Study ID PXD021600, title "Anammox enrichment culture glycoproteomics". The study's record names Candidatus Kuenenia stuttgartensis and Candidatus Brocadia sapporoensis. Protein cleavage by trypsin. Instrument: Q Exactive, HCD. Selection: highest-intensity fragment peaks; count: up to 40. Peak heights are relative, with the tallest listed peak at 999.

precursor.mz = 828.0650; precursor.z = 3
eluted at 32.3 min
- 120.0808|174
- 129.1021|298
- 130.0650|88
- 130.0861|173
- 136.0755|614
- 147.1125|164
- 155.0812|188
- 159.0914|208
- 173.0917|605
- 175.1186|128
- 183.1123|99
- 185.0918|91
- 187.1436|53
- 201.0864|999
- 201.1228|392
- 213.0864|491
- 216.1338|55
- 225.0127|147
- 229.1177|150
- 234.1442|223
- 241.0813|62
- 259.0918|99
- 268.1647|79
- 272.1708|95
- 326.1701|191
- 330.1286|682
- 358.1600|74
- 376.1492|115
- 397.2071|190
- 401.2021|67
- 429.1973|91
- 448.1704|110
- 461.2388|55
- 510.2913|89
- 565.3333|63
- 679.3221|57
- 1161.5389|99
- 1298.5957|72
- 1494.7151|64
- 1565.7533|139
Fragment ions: 129.1021 -> y1-H2O; 130.0861 -> y1-NH3; 136.0755 -> immonium Y; 147.1125 -> y1; 155.0812 -> int(PG); 159.0914 -> immonium W; 173.0917 -> a2; 185.0918 -> int(PD-CO); 201.0864 -> b2; 201.1228 -> int(EV-CO); 213.0864 -> int(PD); 216.1338 -> y2-H2O; 229.1177 -> int(EV); 234.1442 -> y2; 241.0813 -> int(EE-H2O); 259.0918 -> int(EE); 268.1647 -> int(LPG); 326.1701 -> int(PDL); 330.1286 -> b3; 358.1600 -> int(EEV); 376.1492 -> int(YPD); 397.2071 -> y3; 401.2021 -> a4; 429.1973 -> b4; 510.2913 -> y4; 1161.5389 -> y9; 1298.5957 -> y10; 1565.7533 -> y13
Match: AEEVYPDLPGLHYNMGWLYSK (confidence 0.99)
Formula: C116H164N26O33S; Precursor mass error: +2.3 ppm; Matched intensity: 86%; Bonds covered: 10 of 20